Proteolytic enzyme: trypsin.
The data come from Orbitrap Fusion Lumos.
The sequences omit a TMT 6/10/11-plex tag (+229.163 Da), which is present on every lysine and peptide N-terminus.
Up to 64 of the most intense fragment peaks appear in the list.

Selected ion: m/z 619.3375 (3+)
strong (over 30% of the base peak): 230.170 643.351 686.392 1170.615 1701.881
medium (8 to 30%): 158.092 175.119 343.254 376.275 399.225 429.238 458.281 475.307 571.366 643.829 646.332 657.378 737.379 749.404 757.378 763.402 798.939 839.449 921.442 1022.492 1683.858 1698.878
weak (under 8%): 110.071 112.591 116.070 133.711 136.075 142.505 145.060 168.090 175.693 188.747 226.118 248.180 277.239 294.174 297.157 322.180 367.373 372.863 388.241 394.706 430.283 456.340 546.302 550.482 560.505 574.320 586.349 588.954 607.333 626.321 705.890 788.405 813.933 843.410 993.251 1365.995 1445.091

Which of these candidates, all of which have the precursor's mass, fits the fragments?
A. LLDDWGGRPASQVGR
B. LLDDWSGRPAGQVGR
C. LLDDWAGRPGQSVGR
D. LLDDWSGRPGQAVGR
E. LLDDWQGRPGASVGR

E.

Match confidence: 99%
Assignments: y1-NH3 (158.092), y1 (175.119), int. PGA (226.118), whole tag (230.170), y7++ (322.180), b1 (343.254), b2 (456.340), y6 (546.302), b3 (571.366), b8++ (607.333), y7-NH3 (626.321), y7 (643.351), b4 (686.392), y14++ (757.378), b12++ (763.402), y9-NH3 (839.449), y11 (1170.615)